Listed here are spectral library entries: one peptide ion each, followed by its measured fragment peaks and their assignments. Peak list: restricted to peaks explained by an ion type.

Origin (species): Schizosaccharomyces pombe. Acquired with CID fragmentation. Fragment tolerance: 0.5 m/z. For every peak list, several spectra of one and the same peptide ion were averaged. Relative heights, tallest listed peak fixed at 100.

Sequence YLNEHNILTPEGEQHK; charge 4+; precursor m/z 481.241
249.1(20)(a2) 277.2(7)(b2) 412.9(32)(y7(2+)) 463.3(15)(y8(2+)) 468.5(8)(y12(3+)) 520.0(9)(y9(2+)) 549.6(100)(y14(3+) or b9(2+)) 587.3(20)(y15(3+))
824.4(9)(y7) 825.4(4)(y7+i)
Conf.: near certain